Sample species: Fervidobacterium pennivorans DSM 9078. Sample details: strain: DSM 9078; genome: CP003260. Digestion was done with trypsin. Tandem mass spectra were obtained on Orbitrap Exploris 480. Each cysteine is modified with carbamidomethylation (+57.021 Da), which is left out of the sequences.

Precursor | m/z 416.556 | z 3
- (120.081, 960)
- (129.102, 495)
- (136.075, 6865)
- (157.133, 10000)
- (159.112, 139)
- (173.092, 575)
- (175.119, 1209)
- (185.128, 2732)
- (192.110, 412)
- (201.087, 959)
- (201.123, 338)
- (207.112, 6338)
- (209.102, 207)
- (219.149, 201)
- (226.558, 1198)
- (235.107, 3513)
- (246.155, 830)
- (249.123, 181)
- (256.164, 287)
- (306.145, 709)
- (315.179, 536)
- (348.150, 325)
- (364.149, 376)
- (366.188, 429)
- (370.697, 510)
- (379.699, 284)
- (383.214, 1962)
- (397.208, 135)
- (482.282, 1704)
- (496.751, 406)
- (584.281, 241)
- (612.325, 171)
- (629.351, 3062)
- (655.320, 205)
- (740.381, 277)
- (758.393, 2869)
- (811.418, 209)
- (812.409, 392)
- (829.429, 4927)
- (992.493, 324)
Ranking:
#1 AIAYAEFVHAR (0.99)
Chemical formula: C58H86N16O15; Monoisotopic mass: 1246.6459 Da; Matched intensity: 94%; Source protein: Rubrerythrin (Ferpe_0520, H9UAW5); Observed mass: 1246.646 Da; Order not fixed by the main ion series: A1-I2
Fragment matches: a2 at 157.13, imm Y at 136.08, int AY-CO at 207.11, y7 at 829.43, int AY at 235.11, y5 at 629.35, y6 at 758.39, b2 at 185.13, y3 at 383.21, y4 at 482.28, y1 at 175.12, imm F at 120.08, int AE at 201.09, y2 at 246.16, int AYA at 306.15, int AE-CO at 173.09, y5++ at 315.18, y6-H2O++ at 370.70, y3-NH3 at 366.19, y3++ at 192.11, y8++ at 496.75, y7-NH3 at 812.41, int YAE at 364.15, y8 at 992.49, b3 at 256.16, y6++ at 379.70, y6-H2O at 740.38, y7-H2O at 811.42, int HA at 209.10, y5-NH3 at 612.33